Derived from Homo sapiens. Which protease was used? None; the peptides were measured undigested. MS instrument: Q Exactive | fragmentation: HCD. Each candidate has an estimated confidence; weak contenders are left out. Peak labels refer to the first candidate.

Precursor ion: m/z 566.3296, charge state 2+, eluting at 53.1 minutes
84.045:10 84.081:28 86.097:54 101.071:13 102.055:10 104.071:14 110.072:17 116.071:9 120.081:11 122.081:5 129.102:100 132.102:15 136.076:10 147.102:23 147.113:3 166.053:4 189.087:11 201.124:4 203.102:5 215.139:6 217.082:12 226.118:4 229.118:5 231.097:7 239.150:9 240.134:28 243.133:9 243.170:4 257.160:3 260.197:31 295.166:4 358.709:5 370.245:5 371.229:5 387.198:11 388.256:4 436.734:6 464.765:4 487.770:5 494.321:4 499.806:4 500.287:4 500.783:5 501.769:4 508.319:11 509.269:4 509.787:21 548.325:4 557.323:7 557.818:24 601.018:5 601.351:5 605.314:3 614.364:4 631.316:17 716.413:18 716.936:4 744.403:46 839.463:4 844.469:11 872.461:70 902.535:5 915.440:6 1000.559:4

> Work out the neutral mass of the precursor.
1130.645 Da, i.e. (m/z − 1.00728) × 2.

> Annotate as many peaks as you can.
132.102,y1 +L
260.197,y2 +K
388.256,y3 +Q
231.097,b2 +TE
387.198,b3 +R
631.316,b5 +PF
744.403,b6 +I
872.461,b7 +Q
436.734,b7(2+)
1000.559,b8 +K
500.783,b8(2+)
243.170,y2-NH3
370.245,y3-H2O
371.229,y3-NH3
203.102,a2
716.413,a6
844.469,a7
557.323,precursor-H2O(2+)
557.818,precursor-NH3(2+)
257.160,internal QK
614.364,internal PFIQK
84.045,immonium E-H2O
84.081,immonium K-NH3
86.097,immonium L/I
101.071,immonium Q
102.055,immonium E
120.081,immonium F

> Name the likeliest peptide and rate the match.
TERPFIQKL
Estimated probability: 99%

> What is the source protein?
Autophagy protein 5 (ATG5, Q9H1Y0), residues 194 to 202.

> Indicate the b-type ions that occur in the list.
b2, b3, b5, b6, b7 and b8.

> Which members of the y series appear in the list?
y1, y2 and y3.